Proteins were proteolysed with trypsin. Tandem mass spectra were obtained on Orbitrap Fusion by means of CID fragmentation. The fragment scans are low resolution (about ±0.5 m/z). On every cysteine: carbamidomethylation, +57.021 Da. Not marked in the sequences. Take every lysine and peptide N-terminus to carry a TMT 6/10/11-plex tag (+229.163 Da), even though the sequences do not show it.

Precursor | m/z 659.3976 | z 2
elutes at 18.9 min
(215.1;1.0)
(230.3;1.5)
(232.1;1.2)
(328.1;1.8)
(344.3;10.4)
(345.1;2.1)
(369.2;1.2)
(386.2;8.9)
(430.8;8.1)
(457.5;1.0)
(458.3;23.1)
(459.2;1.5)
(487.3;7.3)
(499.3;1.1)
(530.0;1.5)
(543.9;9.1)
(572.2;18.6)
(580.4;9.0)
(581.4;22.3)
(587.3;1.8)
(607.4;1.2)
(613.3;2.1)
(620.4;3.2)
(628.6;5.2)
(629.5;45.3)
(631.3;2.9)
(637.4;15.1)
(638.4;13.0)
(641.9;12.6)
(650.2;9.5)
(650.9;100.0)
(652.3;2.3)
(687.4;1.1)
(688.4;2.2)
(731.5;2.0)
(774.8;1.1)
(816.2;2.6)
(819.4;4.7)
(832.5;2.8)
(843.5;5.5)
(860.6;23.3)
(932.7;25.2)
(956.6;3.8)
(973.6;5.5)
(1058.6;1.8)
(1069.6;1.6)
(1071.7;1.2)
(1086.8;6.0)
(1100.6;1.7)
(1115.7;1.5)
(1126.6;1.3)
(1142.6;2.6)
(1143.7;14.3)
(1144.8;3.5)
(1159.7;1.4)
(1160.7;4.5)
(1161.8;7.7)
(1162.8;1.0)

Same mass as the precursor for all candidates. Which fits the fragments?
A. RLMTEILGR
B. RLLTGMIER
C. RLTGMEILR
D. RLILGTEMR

A - RLMTEILGR. Matched b and y ions stand at 18 for A, 6 for B, 8 for C and 6 for D.

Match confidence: 99%
Annotation:
m/z 386.2: b(1)
m/z 430.8: b(5)^2+
m/z 458.3: y(4)
m/z 459.2: y(4) isotope
m/z 487.3: b(6)^2+
m/z 543.9: b(7)^2+
m/z 613.3: b(3)-NH3
m/z 650.2: precursor-H2O^2+
m/z 688.4: y(6)
m/z 819.4: y(7)
m/z 832.5: a(5)
m/z 843.5: b(5)-NH3
m/z 860.6: b(5)
m/z 932.7: y(8)
m/z 956.6: b(6)-NH3
m/z 973.6: b(6)
m/z 1086.8: b(7)
m/z 1143.7: b(8)
m/z 1144.8: b(8) isotope